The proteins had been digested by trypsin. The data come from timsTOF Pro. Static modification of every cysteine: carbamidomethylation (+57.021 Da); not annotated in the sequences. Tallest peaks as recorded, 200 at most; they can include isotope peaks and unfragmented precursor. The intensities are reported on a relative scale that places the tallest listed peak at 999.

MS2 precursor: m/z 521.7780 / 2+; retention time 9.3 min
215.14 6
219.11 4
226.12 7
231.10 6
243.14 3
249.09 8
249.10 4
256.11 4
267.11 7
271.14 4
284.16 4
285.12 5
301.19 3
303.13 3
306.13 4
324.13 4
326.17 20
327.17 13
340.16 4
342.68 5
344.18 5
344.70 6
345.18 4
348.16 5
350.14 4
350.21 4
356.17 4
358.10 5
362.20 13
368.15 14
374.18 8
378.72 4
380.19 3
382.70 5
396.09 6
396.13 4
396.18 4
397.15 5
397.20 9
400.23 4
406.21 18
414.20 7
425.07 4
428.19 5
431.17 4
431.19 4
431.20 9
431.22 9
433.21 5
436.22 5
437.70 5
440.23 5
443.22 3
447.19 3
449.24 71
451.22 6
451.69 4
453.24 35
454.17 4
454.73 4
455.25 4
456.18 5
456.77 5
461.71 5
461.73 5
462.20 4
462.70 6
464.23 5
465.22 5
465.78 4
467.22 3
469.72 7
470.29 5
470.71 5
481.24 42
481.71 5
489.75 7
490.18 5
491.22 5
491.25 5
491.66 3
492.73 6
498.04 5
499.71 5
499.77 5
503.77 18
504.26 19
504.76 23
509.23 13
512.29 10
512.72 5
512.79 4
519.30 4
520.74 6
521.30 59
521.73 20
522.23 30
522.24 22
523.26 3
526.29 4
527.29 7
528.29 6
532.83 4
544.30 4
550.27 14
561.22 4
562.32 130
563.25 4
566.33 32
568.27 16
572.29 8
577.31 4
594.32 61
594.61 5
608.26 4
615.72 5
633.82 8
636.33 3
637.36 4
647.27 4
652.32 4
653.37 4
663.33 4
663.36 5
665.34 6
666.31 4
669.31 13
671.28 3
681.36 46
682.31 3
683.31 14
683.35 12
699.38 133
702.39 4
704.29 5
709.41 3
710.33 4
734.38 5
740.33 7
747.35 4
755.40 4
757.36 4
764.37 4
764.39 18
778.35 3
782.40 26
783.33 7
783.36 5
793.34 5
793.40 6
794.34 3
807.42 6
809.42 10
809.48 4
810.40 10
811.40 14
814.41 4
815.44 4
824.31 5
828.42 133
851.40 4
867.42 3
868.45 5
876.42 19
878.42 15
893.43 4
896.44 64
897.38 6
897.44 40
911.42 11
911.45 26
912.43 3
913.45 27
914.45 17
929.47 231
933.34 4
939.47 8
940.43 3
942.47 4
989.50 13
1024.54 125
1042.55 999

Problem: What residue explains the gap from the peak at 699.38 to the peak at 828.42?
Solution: Gap: 129.04 | Match: glutamate (E) | Residue mass: 129.04

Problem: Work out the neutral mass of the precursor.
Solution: (m/z − 1.00728) × 2 = 1041.541 Da.

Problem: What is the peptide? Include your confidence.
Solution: LTEHLSTNK 99%

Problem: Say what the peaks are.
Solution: 215.14: b2 | 231.10: int. TE | 243.14: y2-H2O | 249.10: int. EH-H2O | 267.11: int. EH | 326.17: b3-H2O | 344.18: b3 | 350.14: int. TEH-H2O | 362.20: y3 | 368.15: int. TEH | 380.19: int. EHL | 382.70: b7-H2O++ | 406.21: y7-NH3++ | 431.22: y4-H2O | 449.24: y4 | 453.24: a4 | 467.22: int. EHLS | 481.24: b4 | 544.30: y5-H2O | 562.32: y5 | 566.33: a5 | 594.32: b5 | 663.33: b6-H2O | 681.36: b6 | 699.38: y6 | 764.39: b7-H2O | 782.40: b7 | 810.40: y7-H2O | 811.40: y7-NH3 | 828.42: y7 | 868.45: a8 | 878.42: b8-H2O | 896.44: b8 | 897.44: b8 isotope | 911.45: y8-H2O | 929.47: y8 | 1042.55: precursor

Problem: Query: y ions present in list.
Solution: y3, y4, y5, y6, y7 and y8.

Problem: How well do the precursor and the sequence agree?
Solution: Calc. m/z 521.7800, error -3.9 ppm.

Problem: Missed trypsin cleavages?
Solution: The peptide contains none.